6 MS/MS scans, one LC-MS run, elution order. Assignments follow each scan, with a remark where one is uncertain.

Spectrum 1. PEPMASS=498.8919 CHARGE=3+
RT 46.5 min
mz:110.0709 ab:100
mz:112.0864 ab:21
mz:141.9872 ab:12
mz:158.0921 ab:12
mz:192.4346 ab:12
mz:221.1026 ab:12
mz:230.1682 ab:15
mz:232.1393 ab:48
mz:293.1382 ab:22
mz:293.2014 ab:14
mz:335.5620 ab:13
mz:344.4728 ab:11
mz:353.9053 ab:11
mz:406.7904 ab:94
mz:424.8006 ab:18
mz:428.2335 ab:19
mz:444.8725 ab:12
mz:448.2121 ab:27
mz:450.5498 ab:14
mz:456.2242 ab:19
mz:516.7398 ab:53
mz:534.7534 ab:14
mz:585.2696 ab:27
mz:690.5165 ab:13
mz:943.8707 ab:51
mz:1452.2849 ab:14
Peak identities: none
Suggested sequence: none found

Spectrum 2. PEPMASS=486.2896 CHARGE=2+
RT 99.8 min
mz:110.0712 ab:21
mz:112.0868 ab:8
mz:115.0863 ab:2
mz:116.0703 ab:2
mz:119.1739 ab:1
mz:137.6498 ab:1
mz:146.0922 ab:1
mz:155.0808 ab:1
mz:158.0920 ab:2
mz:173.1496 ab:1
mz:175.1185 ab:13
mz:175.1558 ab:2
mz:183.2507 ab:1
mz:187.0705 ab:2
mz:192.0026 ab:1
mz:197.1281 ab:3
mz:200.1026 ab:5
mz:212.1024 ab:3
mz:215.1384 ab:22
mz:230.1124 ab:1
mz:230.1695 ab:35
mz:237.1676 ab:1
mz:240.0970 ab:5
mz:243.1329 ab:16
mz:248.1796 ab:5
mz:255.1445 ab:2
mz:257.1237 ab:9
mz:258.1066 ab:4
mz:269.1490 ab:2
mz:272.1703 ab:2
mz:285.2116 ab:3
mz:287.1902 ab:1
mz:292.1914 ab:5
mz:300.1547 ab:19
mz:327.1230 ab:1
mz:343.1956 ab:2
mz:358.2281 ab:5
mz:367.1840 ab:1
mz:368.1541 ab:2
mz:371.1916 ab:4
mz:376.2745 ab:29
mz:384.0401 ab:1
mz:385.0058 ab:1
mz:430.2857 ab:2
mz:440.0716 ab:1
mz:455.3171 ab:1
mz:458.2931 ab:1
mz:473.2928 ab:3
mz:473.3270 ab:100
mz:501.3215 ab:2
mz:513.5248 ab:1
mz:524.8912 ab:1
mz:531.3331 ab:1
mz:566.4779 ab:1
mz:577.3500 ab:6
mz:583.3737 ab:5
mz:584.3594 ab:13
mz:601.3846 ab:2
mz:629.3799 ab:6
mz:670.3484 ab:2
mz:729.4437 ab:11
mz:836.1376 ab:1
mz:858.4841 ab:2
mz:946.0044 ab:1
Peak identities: 376.2745 [y1]; 473.3270 [y2]; 601.3846 [y3]; 729.4437 [y5]; 858.4841 [y6]; 243.1329 [b2]; 300.1547 [b3]; 371.1916 [b4]; 455.3171 [y2-H2O]; 583.3737 [y3-H2O]; 584.3594 [y3-NH3]; 215.1384 [a2]; 343.1956 [a4]; 187.0705 [internal EG]; 200.1026 [internal AQ]; 240.0970 [internal EGA-H2O]; 257.1237 [internal GAQ]; 258.1066 [internal EGA]; 230.1695 [cleaved tag]
Suggested sequence: IEGAQPK(tmt)
Certainty: 0.99
Alternatives: none
Modified residues: a TMT 6/10/11-plex tag on K7

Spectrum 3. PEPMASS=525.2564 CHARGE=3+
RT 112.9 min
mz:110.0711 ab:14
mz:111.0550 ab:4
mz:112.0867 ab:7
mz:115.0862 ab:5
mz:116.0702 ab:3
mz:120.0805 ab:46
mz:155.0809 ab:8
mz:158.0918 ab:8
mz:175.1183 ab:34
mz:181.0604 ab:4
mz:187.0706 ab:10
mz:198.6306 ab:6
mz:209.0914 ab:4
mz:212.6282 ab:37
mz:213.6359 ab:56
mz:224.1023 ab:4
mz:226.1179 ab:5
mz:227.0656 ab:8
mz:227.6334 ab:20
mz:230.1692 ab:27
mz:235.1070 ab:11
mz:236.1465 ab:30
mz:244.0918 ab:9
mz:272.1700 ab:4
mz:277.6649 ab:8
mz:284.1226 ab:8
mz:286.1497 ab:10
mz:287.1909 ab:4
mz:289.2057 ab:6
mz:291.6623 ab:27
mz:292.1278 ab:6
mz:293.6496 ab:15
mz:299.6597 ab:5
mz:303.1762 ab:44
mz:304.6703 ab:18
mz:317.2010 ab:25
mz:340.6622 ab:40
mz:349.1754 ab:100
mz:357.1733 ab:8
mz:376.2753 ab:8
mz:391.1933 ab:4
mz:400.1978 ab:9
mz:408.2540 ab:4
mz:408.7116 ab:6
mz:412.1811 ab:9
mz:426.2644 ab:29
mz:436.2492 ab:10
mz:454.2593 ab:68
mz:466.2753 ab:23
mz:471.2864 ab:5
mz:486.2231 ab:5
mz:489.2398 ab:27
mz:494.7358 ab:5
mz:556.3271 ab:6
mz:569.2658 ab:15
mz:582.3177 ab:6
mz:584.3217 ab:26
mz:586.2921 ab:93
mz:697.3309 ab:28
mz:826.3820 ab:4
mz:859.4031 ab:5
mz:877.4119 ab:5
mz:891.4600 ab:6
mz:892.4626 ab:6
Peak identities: none
Suggested sequence: no peptide assigned

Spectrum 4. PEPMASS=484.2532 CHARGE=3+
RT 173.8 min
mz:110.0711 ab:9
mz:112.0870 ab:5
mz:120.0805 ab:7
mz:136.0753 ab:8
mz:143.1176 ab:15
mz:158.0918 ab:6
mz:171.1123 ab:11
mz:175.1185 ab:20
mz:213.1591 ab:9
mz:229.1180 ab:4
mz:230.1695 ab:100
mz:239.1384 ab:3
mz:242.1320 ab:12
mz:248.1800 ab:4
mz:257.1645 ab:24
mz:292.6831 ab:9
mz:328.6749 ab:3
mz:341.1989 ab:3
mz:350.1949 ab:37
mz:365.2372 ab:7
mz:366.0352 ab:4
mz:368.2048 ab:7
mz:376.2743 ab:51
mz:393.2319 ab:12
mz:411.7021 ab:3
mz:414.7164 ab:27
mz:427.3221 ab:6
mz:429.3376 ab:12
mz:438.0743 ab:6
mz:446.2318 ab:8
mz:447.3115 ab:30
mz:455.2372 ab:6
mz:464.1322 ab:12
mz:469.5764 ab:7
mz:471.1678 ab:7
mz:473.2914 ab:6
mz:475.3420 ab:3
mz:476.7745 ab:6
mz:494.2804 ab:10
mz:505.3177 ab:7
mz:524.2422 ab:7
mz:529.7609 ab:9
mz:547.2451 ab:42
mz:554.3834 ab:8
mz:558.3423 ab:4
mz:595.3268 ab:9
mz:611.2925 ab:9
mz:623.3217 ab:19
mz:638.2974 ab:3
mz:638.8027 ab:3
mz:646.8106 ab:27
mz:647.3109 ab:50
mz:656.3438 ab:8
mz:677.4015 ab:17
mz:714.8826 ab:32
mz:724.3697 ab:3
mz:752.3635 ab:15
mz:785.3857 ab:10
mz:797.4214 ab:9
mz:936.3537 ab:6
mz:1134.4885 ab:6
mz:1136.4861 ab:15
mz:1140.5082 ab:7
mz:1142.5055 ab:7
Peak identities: 376.2743 [y1]; 350.1949 [y4++]; 414.7164 [y5++]; 529.7609 [y7++]; 393.2319 [b1]; 494.2804 [b2]; 623.3217 [b3]; 752.3635 [b4]; 365.2372 [a1]; 595.3268 [a3]; 724.3697 [a4]; 136.0753 [Y immonium]; 230.1695 [cleaved tag]
Suggested sequence: (tmt)-YTEEATEK(tmt) + a sodium ion in place of a proton (+21.982 Da) (site open)
Certainty: 0.90
Alternatives: none

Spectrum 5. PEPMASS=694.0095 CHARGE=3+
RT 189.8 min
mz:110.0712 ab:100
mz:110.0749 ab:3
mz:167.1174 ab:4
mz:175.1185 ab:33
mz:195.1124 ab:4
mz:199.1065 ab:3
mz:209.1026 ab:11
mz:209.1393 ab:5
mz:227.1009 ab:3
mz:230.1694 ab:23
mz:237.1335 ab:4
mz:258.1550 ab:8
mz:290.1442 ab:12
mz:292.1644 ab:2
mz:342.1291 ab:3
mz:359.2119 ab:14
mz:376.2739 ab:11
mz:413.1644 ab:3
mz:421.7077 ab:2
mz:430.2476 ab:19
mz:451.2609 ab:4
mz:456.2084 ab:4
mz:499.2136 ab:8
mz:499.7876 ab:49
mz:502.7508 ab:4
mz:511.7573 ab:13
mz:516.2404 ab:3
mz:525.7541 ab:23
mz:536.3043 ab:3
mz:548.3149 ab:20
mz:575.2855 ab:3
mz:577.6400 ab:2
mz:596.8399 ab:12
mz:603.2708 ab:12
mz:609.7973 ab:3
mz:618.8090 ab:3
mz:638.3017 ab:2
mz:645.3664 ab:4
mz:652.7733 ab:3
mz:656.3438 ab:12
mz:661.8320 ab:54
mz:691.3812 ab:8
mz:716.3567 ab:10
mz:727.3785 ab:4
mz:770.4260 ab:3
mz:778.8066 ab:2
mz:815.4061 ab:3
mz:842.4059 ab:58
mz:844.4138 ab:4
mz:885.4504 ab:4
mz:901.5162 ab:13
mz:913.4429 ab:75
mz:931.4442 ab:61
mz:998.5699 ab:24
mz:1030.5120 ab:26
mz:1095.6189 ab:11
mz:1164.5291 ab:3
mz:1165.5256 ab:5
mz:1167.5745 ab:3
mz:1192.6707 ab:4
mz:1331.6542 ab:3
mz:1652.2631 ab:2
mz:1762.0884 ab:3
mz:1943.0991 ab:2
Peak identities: 175.1185 [y1]; 290.1442 [y2]; 516.2404 [y4]; 603.2708 [y5]; 716.3567 [y6]; 844.4138 [y7]; 931.4442 [y8]; 1030.5120 [y9]; 1167.5745 [y10]; 359.2119 [b1]; 430.2476 [b2]; 656.3438 [b4]; 727.3785 [b5]; 842.4059 [b6]; 913.4429 [b7]; 525.7541 [b8++]; 575.2855 [b9++]; 618.8090 [b10++]; 499.2136 [y4-NH3]; 609.7973 [b10-H2O++]; 885.4504 [a7]; 199.1065 [internal PE-CO]; 209.1026 [internal AH]; 209.1393 [internal HV-CO]; 227.1009 [internal PE]; 237.1335 [internal HV]; 342.1291 [internal PED]; 413.1644 [internal PEAN(deam)]; 110.0712 [H immonium]; 230.1694 [cleaved tag]
Suggested sequence: (tmt)-EAPEAN(deam)AHVSQLSPEDR
Certainty: 0.99
Alternatives: none
Modified residues: a TMT 6/10/11-plex tag on the N-terminus and deamidation on N6

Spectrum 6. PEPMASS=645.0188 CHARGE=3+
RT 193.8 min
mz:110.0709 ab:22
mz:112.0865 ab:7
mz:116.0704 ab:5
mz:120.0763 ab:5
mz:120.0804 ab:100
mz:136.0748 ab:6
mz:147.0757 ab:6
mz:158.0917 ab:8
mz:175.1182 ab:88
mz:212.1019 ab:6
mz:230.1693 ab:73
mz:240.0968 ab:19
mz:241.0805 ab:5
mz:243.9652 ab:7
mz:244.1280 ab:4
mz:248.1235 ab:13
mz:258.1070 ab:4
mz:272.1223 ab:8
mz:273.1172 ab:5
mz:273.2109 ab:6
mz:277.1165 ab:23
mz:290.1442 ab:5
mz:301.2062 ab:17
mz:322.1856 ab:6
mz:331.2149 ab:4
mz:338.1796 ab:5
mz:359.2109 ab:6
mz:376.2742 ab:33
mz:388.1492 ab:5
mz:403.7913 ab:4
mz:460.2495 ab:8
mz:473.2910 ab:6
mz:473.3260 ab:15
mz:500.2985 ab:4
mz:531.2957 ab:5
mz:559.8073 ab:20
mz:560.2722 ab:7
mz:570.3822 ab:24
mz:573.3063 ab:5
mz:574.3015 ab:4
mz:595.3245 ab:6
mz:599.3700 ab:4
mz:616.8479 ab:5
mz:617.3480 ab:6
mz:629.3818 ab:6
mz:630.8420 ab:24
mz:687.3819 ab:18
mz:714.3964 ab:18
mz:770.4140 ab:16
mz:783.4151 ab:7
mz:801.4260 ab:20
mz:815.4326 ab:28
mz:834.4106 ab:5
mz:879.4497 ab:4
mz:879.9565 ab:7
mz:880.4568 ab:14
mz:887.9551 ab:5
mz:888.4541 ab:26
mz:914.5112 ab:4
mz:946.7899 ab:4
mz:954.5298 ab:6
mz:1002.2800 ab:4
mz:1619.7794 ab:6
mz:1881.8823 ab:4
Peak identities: 175.1182 [y1]; 290.1442 [y2]; 560.2722 [y5]; 815.4326 [y8]; 301.2062 [b1]; 531.2957 [b3]; 559.8073 [b6++]; 595.3245 [b7++]; 630.8420 [b8++]; 687.3819 [b9++]; 879.9565 [b13++]; 158.0917 [y1-NH3]; 273.1172 [y2-NH3]; 714.3964 [b10-NH3++]; 273.2109 [a1]; 258.1070 [internal N(deam)AA]; 112.0865 [R-NH3 immonium]; 230.1693 [cleaved tag]; 880.4568 [b13++ 13C]
Suggested sequence: (tmt)-ATEDK(tmt)N(deam)AAIAQADR
Certainty: 0.98
Alternatives: none
Modified residues: a TMT 6/10/11-plex tag on the N-terminus, a TMT 6/10/11-plex tag on K5 and deamidation on N6

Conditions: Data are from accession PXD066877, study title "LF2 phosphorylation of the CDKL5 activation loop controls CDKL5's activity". Sample species: Chlamydomonas reinhardtii. The study asks how the kinase CDKL5 (LF5) is activated by LF2 and how its loss changes cilia in Chlamydomonas. Purified flagella from wild type and lf5 mutant cells, along with CDKL5 mutant and rescued strains, were compared by TMT-labelled proteomics and phosphoproteomics. Each run holds a TMT mix of several strains. Flagella proteins separated by SDS-PAGE, in-gel trypsin digestion, TMT 6-plex labelling, high-pH reversed-phase fractionation (8 fractions) or Fe-NTA phosphopeptide enrichment; nanoLC C18 on Q Exactive Plus or Orbitrap Fusion. The protease used was trypsin. The spectra were recorded with HCD fragmentation.